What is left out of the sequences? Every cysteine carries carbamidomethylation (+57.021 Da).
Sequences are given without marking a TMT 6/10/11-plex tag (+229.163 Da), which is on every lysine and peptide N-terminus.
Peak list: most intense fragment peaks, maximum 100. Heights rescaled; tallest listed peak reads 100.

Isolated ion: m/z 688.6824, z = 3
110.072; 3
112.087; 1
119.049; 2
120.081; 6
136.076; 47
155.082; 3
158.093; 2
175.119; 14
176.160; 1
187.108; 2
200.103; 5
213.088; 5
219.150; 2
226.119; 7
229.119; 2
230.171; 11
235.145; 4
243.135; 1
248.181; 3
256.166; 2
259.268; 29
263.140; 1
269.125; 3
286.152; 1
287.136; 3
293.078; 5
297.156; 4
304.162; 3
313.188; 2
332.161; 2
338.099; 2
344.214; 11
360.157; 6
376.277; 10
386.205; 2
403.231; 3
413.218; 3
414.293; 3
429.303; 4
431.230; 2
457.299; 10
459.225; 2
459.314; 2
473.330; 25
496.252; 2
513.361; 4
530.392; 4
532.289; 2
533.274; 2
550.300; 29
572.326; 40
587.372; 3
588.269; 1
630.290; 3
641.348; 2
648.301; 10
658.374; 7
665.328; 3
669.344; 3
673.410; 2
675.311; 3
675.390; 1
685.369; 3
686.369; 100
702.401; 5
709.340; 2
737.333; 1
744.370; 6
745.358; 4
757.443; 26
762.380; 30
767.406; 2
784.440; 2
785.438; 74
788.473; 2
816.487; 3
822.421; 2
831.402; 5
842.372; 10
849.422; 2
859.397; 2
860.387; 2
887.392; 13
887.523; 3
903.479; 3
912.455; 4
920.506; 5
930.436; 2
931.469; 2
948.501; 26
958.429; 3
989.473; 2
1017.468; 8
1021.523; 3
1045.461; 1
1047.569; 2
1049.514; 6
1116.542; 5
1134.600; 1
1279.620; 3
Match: NIDNVYVSAN[Ammonia-loss]PDFVER
Confidence: 0.75
Other possibilities: none in contention
Neutral mass: 2063.025 Da
Marked peaks:
175.12: y1
304.16: y2
403.23: y3
550.30: y4
665.33: y5
762.38: y6
859.40: y7
930.44: y8
1017.47: y9
1116.54: y10
344.21: b1
457.30: b2
572.33: b3
686.37: b4
785.44: b5
948.50: b6
1047.57: b7
1134.60: b8
158.09: y1-NH3
286.15: y2-H2O
287.14: y2-NH3
386.21: y3-NH3
532.29: y4-H2O
533.27: y4-NH3
648.30: y5-NH3
744.37: y6-H2O
745.36: y6-NH3
842.37: y7-NH3
669.34: b4-NH3
931.47: b6-NH3
429.30: a2
658.37: a4
757.44: a5
920.51: a6
187.11: internal-VS
213.09: internal-PD
229.12: internal-ID
235.15: internal-VY-CO
263.14: internal-VY
360.16: internal-PDF
459.23: internal-PDFV
588.27: internal-PDFVE
112.09: imm. R-NH3
120.08: imm. F
136.08: imm. Y
230.17: intact tag

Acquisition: Source species: Bacillus subtilis PY79. Recorded for this sample: strain: PY79; material: mature spores; extract: high pH reversed-phase peptide fraction; fraction: 2. Protease: trypsin. Source instrument: Orbitrap Fusion.